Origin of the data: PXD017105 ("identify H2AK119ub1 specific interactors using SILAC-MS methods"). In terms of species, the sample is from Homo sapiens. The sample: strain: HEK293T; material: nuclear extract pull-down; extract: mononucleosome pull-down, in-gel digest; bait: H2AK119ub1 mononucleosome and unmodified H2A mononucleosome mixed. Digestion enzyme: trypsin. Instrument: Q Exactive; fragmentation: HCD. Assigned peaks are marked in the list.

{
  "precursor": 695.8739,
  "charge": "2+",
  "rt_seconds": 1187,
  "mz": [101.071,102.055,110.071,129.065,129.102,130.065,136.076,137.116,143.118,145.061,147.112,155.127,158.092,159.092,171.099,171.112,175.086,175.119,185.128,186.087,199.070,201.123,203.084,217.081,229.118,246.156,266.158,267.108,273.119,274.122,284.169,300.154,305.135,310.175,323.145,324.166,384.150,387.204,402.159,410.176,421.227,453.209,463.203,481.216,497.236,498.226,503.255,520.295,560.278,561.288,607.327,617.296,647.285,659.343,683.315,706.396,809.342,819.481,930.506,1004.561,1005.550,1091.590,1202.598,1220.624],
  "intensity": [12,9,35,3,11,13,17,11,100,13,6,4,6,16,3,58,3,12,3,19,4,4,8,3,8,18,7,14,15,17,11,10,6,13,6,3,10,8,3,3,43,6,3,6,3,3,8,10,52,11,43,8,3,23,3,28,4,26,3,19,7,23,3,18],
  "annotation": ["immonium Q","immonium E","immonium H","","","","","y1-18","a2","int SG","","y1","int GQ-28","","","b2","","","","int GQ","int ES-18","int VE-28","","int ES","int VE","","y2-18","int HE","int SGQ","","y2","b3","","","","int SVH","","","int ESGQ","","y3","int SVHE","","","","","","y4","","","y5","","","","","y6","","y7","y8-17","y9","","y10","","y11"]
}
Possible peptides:
* AVESGQLVSVHEK(+8) (prob. 0.99)
Elemental formula: C53[13C]6H99N15[15N]2O21 | Theoretical neutral mass: 1389.7343 Da | Precursor mass error: -0.8 ppm | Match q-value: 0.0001 | Source protein: rRNA-processing protein UTP23 homolog (UTP23, Q9BRU9) | Protein positions: 160-172 | Neutral mass: 1389.733 Da